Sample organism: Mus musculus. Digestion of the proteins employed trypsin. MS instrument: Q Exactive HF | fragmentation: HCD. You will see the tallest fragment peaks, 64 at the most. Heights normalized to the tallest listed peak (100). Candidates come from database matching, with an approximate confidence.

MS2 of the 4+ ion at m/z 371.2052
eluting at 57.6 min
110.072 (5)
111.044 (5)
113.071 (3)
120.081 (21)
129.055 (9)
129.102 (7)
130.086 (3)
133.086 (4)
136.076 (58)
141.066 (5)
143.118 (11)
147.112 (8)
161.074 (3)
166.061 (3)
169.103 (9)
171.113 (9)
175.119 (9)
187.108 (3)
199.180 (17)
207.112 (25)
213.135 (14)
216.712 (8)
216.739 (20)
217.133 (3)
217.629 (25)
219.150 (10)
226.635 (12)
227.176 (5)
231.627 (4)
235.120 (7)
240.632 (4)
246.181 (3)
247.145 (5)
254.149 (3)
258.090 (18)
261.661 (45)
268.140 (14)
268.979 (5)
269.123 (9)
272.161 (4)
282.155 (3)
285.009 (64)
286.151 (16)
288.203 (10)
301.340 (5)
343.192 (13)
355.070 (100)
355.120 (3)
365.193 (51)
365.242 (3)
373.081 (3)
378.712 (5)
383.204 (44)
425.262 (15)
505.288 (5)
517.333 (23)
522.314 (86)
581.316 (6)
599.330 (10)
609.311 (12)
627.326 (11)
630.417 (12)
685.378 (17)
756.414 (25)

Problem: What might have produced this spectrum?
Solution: ERPPFVAYPHLR - 99%

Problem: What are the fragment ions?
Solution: immonium H (110.072), immonium F (120.081), immonium Y (136.076), int VA-CO (143.118), int VA (171.113), y1 (175.119), y3^2+ (213.135), int FV-CO (219.150), b4-H2O^2+ (231.627), int PH (235.120), b4^2+ (240.632), int FV (247.145), y4^2+ (261.661), b2-H2O (268.140), b2-NH3 (269.123), b2 (286.151), y2 (288.203), y5^2+ (343.192), b3-H2O (365.193), y6^2+ (378.712), b3 (383.204), y3 (425.262), y4-NH3 (505.288), y4 (522.314), a5 (599.330), b5-H2O (609.311), b5 (627.326), y5 (685.378), y6 (756.414)

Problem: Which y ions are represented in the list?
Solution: y1, y2, y3, y4, y5 and y6.

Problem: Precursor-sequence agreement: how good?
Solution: Error in ppm: -1.5 (calculated m/z 371.2058).

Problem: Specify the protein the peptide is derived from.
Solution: Cytochrome c oxidase subunit 6A1, mitochondrial (Cox6a1, P43024), residues 69 to 80.